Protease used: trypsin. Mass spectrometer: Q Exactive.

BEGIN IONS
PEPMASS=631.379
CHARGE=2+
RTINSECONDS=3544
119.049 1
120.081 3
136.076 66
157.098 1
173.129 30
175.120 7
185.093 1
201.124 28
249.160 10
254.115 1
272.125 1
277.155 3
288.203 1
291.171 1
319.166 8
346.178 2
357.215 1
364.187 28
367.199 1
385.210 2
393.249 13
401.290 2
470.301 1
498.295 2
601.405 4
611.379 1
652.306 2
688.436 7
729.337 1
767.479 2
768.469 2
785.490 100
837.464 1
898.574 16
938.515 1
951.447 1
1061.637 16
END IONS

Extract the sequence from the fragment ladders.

At charge 2+, a precursor m/z of 631.379 gives a neutral mass of 1260.743 Da.

Reading the y ions from the C-terminus, with water plus a proton (19.018) as the start:
y1 175.120: +156.102 = R
y2 288.203: +113.083 = L/I
y3 401.290: +113.087 = L/I
y5 601.405: +200.115 = a gap consistent with L/I + S, or T + V
y6 688.436: +87.031 = S
y7 785.490: +97.054 = P
y8 898.574: +113.084 = L/I
y9 1061.637: +163.063 = Y
Taking the last y ion from MH+ leaves 200.11 = a gap consistent with L/I + S, or T + V

The b series is read from the N-terminus and starts from a proton (1.007):
b2 201.124: +200.117 = a gap consistent with L/I + S, or T + V
b3 364.187: +163.063 = Y

These steps get as far as <gap 200.117>YLPS<gap 200.115>LLR, leaving the gaps open. Any L could be I.

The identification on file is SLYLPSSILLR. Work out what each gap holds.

200.117 = SL (calculated 200.116)
200.115 = SI (calculated 200.116)
The peptide's calculated mass is 1260.744 Da.

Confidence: 0.99
Fragment matches:
- 136.076: imm(Y)
- 157.098: int(PS-CO)
- 173.129: a2
- 175.120: y1
- 185.093: int(PS)
- 201.124: b2
- 249.160: int(LY-CO)
- 254.115: int(PSS-H2O)
- 272.125: int(PSS)
- 277.155: int(LY)
- 288.203: y2
- 346.178: b3-H2O
- 364.187: b3
- 385.210: int(LPSS)
- 393.249: y7++
- 401.290: y3
- 498.295: int(PSSIL)
- 601.405: y5
- 611.379: int(PSSILL)
- 688.436: y6
- 767.479: y7-H2O
- 768.469: y7-NH3
- 785.490: y7
- 898.574: y8
- 1061.637: y9